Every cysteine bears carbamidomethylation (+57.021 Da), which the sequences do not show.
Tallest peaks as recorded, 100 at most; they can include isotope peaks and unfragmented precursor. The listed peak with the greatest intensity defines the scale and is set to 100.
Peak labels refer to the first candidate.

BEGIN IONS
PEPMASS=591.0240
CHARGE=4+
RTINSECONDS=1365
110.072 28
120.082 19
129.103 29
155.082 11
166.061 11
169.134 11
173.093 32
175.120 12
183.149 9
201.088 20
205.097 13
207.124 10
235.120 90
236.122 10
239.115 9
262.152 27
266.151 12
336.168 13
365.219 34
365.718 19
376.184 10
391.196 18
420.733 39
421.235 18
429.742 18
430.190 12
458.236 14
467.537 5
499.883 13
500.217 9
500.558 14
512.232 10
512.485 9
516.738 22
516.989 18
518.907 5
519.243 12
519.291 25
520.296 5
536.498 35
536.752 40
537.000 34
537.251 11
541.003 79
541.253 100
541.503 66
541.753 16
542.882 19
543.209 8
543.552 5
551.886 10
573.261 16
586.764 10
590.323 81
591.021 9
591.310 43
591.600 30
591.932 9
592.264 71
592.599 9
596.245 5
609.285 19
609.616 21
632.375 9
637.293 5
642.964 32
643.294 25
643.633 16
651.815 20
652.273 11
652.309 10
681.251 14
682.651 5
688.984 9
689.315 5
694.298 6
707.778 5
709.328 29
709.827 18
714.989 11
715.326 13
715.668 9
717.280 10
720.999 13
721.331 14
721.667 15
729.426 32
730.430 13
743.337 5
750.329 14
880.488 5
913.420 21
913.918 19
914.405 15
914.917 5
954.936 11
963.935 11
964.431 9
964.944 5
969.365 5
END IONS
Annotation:
y1 +R 175.120
y2 +S 262.152
y3 +E 391.196
y4 +K 519.291
y5 +L 632.375
y6 +P 729.426
y6^2 365.219
y7^2 +E 429.742
y11^2 651.815
y12^2 +D 709.328
y13^3 +H 518.907
y16^2 +PSS 913.420
y16^3 609.285
y17^2 +T 963.935
y17^3 642.964
y18^4 +H 516.738
y19^3 +P 720.999
y19^4 541.003
y20^4 +E 573.261
b2 +AE 201.088
y7-18^2 420.733
y17-18^2 954.936
a2 173.093
p-17^4 586.764
p^4 591.021
internal PHT 336.168
imm. H 110.072
y6^2 13C 365.718
y7-18^2 13C 421.235
y18^4 13C 516.989
y4 13C 520.296
y19^4 13C 541.253
y19^4 13C2 541.503
y19^4 13C3 541.753
y16^3 13C 609.616
y17^3 13C 643.294
y17^3 13C2 643.633
y12^2 13C 709.827
y19^3 13C 721.331
y19^3 13C2 721.667
y6 13C 730.430
y16^2 13C 913.918
y17^2 13C 964.431
Interpretation: AEPHTPSSHDAEEDEPLKESR [secure]
Mods: none | Elemental formula: C97H149N29O40 | Calculated mass: 2360.0517 Da | Precursor mass error: +6.4 ppm | Intensity explained: 52% | Cleavages seen: 15 of 20 | Species: Homo sapiens | Neutral mass: 2360.067 Da

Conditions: The sample comes from Homo sapiens. Cleaved with trypsin. Acquired with HCD fragmentation.